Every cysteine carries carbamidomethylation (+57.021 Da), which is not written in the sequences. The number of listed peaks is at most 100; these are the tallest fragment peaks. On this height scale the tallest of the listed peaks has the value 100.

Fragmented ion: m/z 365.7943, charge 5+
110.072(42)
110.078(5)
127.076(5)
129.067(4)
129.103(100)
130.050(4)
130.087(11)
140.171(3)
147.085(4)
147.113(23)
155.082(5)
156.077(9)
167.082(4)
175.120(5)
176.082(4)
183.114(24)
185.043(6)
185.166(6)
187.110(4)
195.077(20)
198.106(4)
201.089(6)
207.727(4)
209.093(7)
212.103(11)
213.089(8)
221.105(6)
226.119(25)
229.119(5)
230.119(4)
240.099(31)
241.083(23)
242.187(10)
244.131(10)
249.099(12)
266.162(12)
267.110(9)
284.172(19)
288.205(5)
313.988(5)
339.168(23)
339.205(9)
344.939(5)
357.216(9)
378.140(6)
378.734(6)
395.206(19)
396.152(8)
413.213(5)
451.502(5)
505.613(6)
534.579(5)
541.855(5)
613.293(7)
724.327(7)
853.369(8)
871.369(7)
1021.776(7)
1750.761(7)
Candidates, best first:
#1 QEVIDKLKEEAEQ(+0.98)HK | highly likely, 90%
Chemical formula: C78H129N21O29 | Mass error: +4.7 ppm | Share of listed intensity explained: 55% | Protein's organism: Homo sapiens | Neutral mass: 1823.935 Da
Assignments: 110.072 immonium H; 129.103 y1-H2O+; 130.087 y1-NH3+; 147.113 y1+; 240.099 b2-H2O+; 241.083 b2-NH3+; 266.162 y2-H2O+; 284.172 y2+; 339.168 b3-H2O+; 357.216 int. IDK; 378.140 int. EQ(+0.98)H-H2O; 395.206 y3-H2O+; 396.152 int. EQ(+0.98)H; 413.213 y3+; 613.293 y5+; 724.327 y6-H2O+; 853.369 y7-H2O+; 871.369 y7+

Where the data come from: The sample was prepared from Homo sapiens. The proteins had been digested by trypsin. Dissociation method: HCD.